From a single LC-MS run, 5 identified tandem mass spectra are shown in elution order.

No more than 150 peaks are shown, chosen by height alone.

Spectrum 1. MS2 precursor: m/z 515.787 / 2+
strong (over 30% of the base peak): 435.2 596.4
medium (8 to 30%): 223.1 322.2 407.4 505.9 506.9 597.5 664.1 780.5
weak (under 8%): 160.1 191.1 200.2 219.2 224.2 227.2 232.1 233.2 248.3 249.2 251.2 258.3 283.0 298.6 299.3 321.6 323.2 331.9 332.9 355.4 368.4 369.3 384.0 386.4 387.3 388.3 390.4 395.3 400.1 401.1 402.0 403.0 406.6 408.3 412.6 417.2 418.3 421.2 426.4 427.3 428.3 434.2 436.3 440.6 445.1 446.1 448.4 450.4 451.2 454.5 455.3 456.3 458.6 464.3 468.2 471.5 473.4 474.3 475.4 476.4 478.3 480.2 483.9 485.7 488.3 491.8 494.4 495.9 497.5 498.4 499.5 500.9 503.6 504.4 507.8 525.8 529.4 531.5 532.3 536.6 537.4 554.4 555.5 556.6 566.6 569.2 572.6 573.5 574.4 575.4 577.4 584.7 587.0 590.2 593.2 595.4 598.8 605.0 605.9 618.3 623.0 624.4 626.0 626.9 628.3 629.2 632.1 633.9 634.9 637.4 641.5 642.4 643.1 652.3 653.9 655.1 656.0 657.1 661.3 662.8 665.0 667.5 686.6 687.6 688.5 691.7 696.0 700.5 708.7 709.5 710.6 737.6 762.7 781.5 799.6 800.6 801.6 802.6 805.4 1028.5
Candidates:
  SYALPPAVGR (99%)
Modifications: none | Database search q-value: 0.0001 | Taxon: Trypanosoma brucei
What each peak is:
| m/z | ion |
|---|---|
| 232.1 | y2 |
| 596.4 | y6 |
| 709.5 | y7 |
| 780.5 | y8 |
| 251.2 | b2 |
| 322.2 | b3 |
| 435.2 | b4 |
| 532.3 | b5 |
| 417.2 | b4-H2O |
| 223.1 | a2 |
| 407.4 | a4 |
| 504.4 | a5 |
| 418.3 | b4-H2O isotope |
| 436.3 | b4 isotope |
| 597.5 | y6 isotope |
| 710.6 | y7 isotope |
| 781.5 | y8 isotope |

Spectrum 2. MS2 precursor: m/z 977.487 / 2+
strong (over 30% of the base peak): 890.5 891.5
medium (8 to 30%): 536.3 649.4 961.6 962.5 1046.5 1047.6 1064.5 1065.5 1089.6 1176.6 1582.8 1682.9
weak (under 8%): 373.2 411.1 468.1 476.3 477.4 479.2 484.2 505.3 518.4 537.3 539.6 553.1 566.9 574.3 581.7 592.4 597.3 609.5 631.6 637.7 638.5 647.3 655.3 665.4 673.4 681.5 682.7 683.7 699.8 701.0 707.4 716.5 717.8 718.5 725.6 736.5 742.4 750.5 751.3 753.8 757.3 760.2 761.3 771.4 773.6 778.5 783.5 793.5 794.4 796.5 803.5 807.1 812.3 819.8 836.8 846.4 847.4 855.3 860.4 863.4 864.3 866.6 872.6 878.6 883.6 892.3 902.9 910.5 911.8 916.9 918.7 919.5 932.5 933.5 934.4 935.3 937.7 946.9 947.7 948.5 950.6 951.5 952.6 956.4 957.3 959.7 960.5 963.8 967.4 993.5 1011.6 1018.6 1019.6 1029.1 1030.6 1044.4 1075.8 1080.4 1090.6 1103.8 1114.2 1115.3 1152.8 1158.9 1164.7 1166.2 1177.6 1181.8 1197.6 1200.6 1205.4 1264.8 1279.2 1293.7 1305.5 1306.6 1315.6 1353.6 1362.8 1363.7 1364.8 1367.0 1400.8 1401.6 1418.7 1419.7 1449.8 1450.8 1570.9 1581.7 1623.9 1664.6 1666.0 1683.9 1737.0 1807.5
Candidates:
  IDLYSWSQAPGSIYTPR (99%)
Modifications: none | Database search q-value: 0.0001 | Taxon: Trypanosoma brucei
What each peak is:
| m/z | ion |
|---|---|
| 373.2 | y3 |
| 536.3 | y4 |
| 649.4 | y5 |
| 736.5 | y6 |
| 793.5 | y7 |
| 890.5 | y8 |
| 961.6 | y9 |
| 1089.6 | y10 |
| 1176.6 | y11 |
| 1362.8 | y12 |
| 1449.8 | y13 |
| 592.4 | b5 |
| 778.5 | b6 |
| 993.5 | b8 |
| 1064.5 | b9 |
| 1418.7 | b13 |
| 1581.7 | b14 |
| 1682.9 | b15 |
| 518.4 | y4-H2O |
| 1046.5 | b9-H2O |
| 1400.8 | b13-H2O |
| 1401.6 | b13-NH3 |
| 477.4 | a4 |
| 750.5 | a6 |
| 537.3 | y4 isotope |
| 891.5 | y8 isotope |
| 962.5 | y9 isotope |
| 1047.6 | b9-H2O isotope |
| 1065.5 | b9 isotope |
| 1090.6 | y10 isotope |
| 1177.6 | y11 isotope |
| 1363.7 | y12 isotope |
| 1419.7 | b13 isotope |
| 1450.8 | y13 isotope |
| 1683.9 | b15 isotope |

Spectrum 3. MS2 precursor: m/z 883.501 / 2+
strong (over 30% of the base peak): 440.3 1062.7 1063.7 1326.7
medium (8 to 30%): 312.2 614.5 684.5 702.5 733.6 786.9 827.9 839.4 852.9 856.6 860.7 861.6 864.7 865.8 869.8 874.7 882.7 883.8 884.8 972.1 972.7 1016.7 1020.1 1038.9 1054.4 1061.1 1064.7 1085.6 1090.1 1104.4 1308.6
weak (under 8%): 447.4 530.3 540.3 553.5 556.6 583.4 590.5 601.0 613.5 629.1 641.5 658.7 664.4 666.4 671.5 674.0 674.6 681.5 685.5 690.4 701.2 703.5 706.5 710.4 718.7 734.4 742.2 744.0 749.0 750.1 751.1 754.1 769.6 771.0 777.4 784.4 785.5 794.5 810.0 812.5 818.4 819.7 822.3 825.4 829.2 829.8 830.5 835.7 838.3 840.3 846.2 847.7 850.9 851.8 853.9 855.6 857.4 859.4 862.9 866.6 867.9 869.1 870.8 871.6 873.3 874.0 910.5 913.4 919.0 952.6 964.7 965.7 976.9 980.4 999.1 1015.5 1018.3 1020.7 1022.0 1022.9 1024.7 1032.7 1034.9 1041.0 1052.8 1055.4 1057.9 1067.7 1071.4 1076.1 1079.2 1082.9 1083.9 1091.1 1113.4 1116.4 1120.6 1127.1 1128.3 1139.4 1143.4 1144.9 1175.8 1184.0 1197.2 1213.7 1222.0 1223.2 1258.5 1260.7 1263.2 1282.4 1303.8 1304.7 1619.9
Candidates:
  SLEEITEAVLQLPPVK (99%)
Modifications: none | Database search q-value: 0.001 | Taxon: Trypanosoma brucei
What each peak is:
| m/z | ion |
|---|---|
| 440.3 | y4 |
| 553.5 | y5 |
| 681.5 | y6 |
| 794.5 | y7 |
| 964.7 | y9 |
| 1085.6 | b10 |
| 1213.7 | b11 |
| 1326.7 | b12 |
| 1619.9 | b15 |
| 312.2 | b3-H2O |
| 784.4 | b7-H2O |
| 1308.6 | b12-H2O |
| 874.7 | p-H2O 2+ |
| 965.7 | y9 isotope |

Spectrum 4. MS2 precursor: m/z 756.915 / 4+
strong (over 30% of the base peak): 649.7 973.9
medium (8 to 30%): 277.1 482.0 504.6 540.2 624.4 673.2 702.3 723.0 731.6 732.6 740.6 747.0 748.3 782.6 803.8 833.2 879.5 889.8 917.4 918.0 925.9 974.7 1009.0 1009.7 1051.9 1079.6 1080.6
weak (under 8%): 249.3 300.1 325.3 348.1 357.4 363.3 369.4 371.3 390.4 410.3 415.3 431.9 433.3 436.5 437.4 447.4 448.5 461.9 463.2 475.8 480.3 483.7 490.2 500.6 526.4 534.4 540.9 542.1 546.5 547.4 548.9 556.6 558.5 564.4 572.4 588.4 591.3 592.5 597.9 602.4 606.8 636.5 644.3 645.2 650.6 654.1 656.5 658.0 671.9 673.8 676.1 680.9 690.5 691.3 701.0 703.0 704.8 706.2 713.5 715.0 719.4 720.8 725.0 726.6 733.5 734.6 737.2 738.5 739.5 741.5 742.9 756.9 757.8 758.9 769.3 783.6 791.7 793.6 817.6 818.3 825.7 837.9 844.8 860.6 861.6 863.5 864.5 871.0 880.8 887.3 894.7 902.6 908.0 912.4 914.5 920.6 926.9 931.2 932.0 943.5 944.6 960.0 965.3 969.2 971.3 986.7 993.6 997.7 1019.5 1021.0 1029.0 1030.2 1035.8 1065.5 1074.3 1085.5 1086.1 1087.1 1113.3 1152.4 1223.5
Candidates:
  RLYLGEFEAPAITALDAVQQLAHASALR (99%)
Modifications: none | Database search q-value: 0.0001 | Taxon: Trypanosoma brucei
What each peak is:
| m/z | ion |
|---|---|
| 747.0 | y14 2+ |
| 782.6 | y15 2+ |
| 833.2 | y16 2+ |
| 973.9 | y19 2+ |
| 649.7 | y19 3+ |
| 1009.0 | y20 2+ |
| 673.2 | y20 3+ |
| 433.3 | b3 |
| 546.5 | b4 |
| 732.6 | b6 |
| 879.5 | b7 |
| 1079.6 | b9 |
| 624.4 | b11 2+ |
| 731.6 | b13 2+ |
| 889.8 | y17 2+ or b25 3+ |
| 547.4 | b4 isotope |
| 733.5 | b6 isotope |
| 1080.6 | b9 isotope |

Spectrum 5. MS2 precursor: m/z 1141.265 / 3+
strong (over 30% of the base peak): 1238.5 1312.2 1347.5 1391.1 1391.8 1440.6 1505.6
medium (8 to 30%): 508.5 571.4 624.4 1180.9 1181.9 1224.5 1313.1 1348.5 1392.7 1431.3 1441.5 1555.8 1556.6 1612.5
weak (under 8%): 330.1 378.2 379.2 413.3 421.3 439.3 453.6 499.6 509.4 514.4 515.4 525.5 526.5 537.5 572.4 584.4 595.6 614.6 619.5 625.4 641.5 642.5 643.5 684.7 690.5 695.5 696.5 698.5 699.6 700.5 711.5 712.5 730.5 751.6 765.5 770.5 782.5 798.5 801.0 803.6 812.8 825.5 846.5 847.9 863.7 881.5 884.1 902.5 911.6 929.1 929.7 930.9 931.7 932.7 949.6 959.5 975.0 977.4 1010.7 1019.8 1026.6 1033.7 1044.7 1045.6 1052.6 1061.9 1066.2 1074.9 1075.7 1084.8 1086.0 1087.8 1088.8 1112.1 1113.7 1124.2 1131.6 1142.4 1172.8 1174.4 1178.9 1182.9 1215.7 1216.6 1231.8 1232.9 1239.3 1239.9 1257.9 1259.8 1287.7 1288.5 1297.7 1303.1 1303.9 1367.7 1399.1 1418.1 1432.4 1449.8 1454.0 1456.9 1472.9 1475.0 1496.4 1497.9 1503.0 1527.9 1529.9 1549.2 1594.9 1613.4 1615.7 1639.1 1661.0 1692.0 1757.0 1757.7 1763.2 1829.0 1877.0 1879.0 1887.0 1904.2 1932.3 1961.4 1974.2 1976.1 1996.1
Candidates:
  QALTEVSAFDVLEAADLFAQAFSNALKPAVER (99%)
Modifications: none | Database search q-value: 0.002
What each peak is:
| m/z | ion |
|---|---|
| 571.4 | y5 |
| 699.6 | y6 |
| 1084.8 | y10 |
| 1231.8 | y11 |
| 881.5 | y16 2+ |
| 1877.0 | y17 |
| 1180.9 | y22 2+ |
| 1238.5 | y23 2+ |
| 1347.5 | y25 2+ |
| 1391.1 | y26 2+ |
| 1440.6 | y27 2+ |
| 642.5 | b6 |
| 1431.3 | y27-H2O 2+ |
| 624.4 | b6-H2O |
| 782.5 | b8-H2O |
| 572.4 | y5 isotope |
| 643.5 | b6 isotope |
| 700.5 | y6 isotope |

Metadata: The specimen is from Trypanosoma brucei brucei TREU927. Affinity-purified small subunit assembly intermediate of the Trypanosoma brucei mitochondrial ribosome was analysed by LC-MS/MS to inventory mitoribosomal proteins and maturation factors. The inventory supported a cryo-EM structure. No comparison groups are designed. Experimental condition: strain: TREU927; material: affinity-purified mitoribosomal small subunit assembly intermediate. Protease: trypsin. The experiment used LTQ Orbitrap Elite as its mass spectrometer. MS2 resolution: low (0.5 m/z tolerance).